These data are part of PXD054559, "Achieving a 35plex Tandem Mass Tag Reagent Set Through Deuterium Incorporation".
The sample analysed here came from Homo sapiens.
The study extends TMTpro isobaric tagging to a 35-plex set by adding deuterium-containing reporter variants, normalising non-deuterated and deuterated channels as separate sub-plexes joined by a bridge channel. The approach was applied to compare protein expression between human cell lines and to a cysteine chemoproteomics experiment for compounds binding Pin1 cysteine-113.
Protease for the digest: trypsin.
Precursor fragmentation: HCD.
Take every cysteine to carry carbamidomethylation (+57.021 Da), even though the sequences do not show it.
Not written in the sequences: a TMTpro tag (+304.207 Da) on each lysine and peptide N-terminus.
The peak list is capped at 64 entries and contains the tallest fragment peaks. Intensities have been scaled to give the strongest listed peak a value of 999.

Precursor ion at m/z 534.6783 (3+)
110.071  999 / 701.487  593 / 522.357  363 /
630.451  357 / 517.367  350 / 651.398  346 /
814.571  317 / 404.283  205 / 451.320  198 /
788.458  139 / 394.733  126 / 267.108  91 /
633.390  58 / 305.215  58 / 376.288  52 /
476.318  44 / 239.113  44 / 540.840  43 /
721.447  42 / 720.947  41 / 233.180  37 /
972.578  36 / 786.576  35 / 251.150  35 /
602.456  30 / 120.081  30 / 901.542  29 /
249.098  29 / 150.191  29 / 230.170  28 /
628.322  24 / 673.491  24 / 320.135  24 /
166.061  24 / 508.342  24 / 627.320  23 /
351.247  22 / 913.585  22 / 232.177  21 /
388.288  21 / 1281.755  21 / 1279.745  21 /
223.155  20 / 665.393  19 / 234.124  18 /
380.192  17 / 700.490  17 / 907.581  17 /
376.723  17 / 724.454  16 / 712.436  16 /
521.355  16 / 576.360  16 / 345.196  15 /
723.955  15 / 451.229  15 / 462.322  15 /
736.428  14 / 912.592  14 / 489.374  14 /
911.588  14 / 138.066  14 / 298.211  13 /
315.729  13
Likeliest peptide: VLIALHEAK
Confidence: 99%
Precursor error: -1.9 ppm; Bonds covered: 8 of 8; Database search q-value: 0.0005; Protein: Complement C3 (C3, Q2UVX4); Protein positions: 1146-1154; Neutral mass: 1601.013 Da; Specificity: one end was not made by the enzyme
Annotation: 451.320 is y1; 522.357 is y2; 651.398 is y3; 788.458 is y4; 394.733 is y4^2+; 901.542 is y5; 972.578 is y6; 404.283 is b1; 517.367 is b2; 630.451 is b3; 701.487 is b4; 814.571 is b5; 476.318 is b6^2+; 540.840 is b7^2+; 576.360 is b8^2+; 633.390 is y3-H2O; 376.288 is a1; 489.374 is a2; 602.456 is a3; 673.491 is a4; 786.576 is a5; 223.155 is internal LH-CO; 239.113 is internal HE-CO; 249.098 is internal HE-H2O; 251.150 is internal LH; 267.108 is internal HE; 298.211 is internal LIA; 380.192 is internal LHE; 451.229 is internal ALHE; 110.071 is imm(H); 305.215 is whole tag